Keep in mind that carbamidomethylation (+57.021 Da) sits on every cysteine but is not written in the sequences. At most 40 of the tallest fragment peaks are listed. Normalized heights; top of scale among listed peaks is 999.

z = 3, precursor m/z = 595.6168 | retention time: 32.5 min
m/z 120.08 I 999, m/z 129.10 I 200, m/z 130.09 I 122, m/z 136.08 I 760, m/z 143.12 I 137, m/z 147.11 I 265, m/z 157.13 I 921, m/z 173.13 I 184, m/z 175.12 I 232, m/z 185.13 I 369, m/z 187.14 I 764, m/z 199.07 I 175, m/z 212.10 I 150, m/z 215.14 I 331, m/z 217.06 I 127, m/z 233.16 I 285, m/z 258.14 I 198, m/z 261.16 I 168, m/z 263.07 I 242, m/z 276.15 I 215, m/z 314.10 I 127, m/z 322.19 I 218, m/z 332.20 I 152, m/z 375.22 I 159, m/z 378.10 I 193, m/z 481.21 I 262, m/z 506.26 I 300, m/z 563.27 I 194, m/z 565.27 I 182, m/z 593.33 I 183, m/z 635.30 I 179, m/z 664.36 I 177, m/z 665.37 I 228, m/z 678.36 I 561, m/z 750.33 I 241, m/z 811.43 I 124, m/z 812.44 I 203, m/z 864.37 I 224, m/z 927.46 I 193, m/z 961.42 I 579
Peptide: AIFLDTYPNDETTER
Confidence: 99%
Modified residues: none
Molecular formula: C78H117N19O29
Error: +1.2 ppm
Share of listed intensity explained: 51%
Bonds covered: 8 of 14
Fragment ions: 175.12 (y1), 506.26 (y4), 635.30 (y5), 750.33 (y6), 864.37 (y7), 961.42 (y8), 481.21 (y8++), 185.13 (b2), 332.20 (b3), 157.13 (a2), 212.10 (int(PN)), 233.16 (int(IF-CO)), 261.16 (int(IF)), 120.08 (immonium F), 136.08 (immonium Y)

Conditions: Species sampled: Homo sapiens. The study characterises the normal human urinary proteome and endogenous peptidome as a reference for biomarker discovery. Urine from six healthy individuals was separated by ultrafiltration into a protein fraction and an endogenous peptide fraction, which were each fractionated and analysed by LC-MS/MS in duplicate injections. Conditions of this sample: material: urine; clinical group: healthy; extract: protein fraction (ultrafiltration retentate, digested); fraction: fraction 3-5; method: LC-MS/MS, Q Exactive. Tandem mass spectra were obtained by HCD.